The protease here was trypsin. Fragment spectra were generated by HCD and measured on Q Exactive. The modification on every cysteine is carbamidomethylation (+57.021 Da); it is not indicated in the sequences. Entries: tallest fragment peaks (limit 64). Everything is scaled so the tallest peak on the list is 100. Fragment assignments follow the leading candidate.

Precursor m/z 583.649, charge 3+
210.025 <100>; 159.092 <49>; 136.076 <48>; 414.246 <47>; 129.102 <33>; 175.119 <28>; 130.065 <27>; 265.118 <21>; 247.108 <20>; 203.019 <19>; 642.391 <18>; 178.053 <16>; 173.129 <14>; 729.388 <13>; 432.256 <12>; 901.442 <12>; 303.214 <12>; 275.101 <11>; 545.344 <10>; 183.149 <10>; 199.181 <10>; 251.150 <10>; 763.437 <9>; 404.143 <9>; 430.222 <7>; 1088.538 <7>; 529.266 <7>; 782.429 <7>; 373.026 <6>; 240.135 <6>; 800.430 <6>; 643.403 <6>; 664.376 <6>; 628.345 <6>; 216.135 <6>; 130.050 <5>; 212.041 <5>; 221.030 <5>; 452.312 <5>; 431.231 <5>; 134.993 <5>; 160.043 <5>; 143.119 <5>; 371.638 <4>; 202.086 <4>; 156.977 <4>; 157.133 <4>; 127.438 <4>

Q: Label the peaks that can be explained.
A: 175.119 (y1), 414.246 (y4), 529.266 (y5), 628.345 (y6), 729.388 (y7), 800.430 (y8), 216.135 (b2), 664.376 (b6), 763.437 (b7), 782.429 (y8-H2O), 240.135 (internal-PAA), 136.076 (immonium Y), 159.092 (immonium W)

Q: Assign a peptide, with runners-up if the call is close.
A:
#1 SKSVYVVWATVDPAAR, 0.99

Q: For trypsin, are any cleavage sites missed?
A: 1 in total, after K2.

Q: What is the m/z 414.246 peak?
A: Identity of m/z 414.246: y4 - the last 4 residues (PAAR), charge 1+.

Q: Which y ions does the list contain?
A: y1, y4, y5, y6, y7 and y8.